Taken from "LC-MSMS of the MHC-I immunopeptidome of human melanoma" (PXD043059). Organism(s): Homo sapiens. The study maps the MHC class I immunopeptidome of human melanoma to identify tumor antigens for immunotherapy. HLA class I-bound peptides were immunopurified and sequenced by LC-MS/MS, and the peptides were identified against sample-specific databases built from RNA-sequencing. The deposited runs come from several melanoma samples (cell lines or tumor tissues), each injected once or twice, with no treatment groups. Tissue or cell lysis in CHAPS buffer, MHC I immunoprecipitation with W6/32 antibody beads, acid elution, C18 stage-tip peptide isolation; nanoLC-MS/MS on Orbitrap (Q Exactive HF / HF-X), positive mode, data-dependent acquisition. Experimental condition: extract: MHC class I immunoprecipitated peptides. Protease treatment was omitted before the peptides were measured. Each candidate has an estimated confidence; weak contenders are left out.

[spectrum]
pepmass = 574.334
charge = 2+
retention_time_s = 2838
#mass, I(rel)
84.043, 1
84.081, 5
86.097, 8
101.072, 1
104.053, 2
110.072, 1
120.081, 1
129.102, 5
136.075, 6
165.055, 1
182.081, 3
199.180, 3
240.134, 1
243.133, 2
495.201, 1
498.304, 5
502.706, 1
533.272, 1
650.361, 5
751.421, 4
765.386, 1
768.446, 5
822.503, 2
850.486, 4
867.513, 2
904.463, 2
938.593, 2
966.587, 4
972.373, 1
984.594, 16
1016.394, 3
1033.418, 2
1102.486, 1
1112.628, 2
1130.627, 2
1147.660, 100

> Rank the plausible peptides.
LIRDNRVVY (99%)

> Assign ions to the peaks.
182.081	y1
650.361	y5
765.386	y6
498.304	b4
768.446	b6
867.513	b7
966.587	b8
904.463	y7-17
751.421	b6-17
850.486	b7-17
199.180	a2
938.593	a8
1147.660	prec
86.097	immonium L/I
136.075	immonium Y

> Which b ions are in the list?
b4, b6, b7 and b8.

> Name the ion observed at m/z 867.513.
The ion observed at m/z 867.513 is b7. It represents the first 7 residues (LIRDNRV), charge 1+.

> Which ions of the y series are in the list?
y1, y5 and y6.